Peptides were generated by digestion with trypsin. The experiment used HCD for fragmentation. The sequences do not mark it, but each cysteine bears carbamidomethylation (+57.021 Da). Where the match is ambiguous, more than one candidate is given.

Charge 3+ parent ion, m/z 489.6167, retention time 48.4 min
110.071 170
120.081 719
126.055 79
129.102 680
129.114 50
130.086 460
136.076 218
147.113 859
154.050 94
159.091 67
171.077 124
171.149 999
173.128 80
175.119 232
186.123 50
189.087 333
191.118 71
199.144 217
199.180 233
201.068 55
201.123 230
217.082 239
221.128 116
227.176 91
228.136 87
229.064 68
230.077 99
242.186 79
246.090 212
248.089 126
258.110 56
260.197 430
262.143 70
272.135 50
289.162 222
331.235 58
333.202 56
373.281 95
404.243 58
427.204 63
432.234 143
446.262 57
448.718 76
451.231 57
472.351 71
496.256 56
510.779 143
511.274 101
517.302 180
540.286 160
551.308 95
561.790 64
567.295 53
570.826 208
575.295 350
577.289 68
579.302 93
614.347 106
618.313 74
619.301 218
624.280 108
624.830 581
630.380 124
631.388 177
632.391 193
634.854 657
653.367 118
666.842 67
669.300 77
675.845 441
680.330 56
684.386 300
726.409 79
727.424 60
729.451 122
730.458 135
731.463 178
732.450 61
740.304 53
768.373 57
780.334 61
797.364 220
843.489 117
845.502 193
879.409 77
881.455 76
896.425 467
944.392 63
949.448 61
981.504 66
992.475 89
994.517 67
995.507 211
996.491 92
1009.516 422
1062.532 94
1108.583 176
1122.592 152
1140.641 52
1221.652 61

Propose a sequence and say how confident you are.
* VVQSFRYDVILK (near certain)

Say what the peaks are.
immonium F = 120.081, y1-H2O = 129.102, immonium R = 129.114, y1-NH3 = 130.086, immonium Y = 136.076, y1 = 147.113, a2 = 171.149, b2 = 199.144, y2-H2O = 242.186, y2 = 260.197, y3 = 373.281, y4 = 472.351, y9²⁺ = 570.826, y10²⁺ = 634.854, y11²⁺ = 684.386, y9 = 1140.641

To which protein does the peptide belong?
Mitochondrial transcription rescue factor 1 (Mtres1, Q9CQF4, Mus musculus), residues 138 to 149.